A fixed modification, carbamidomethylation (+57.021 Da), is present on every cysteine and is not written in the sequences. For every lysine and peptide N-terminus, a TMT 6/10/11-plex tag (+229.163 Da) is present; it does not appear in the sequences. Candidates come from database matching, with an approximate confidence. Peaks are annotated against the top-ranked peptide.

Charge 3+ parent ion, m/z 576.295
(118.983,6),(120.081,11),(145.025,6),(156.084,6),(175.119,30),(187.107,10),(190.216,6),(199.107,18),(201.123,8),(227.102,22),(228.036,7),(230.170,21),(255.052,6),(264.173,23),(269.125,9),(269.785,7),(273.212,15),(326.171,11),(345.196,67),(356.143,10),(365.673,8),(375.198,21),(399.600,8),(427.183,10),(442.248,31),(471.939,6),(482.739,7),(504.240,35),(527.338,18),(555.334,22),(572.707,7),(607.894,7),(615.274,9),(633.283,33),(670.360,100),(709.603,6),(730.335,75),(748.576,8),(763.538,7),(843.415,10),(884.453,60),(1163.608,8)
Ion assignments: y1 175.119; y3 375.198; y4 504.240; y5 633.283; y6 730.335; y6²⁺ 365.673; y7 843.415; b1 345.196; b2 442.248; b3 555.334; b4 670.360; b6 884.453; y5-H2O 615.274; a3 527.338; internal PE-CO 199.107; internal PE 227.102; internal PID 326.171; internal PEE 356.143; internal PEEA 427.183; whole tag 230.170
Candidate peptides: {"DPIDVDLPEEAER": "99%"}
Chemical formula: C71[13C]4H120N17[15N]O28
Calculated monoisotopic mass: 1725.8624 Da
Explained intensity: 77%
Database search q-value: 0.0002
Protein: Protein PML (PML, P29590)
Neutral mass: 1725.863 Da

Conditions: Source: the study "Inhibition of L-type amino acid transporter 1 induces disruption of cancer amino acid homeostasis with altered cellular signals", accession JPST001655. The sample was sourced from Homo sapiens. Sample details: material: biliary tract cancer cells; strain: KKU-100; time: 30 min; extract: Fe(III)-IMAC phosphopeptide enrichment. Proteolytic enzyme: trypsin. MS/MS acquired on Q Exactive.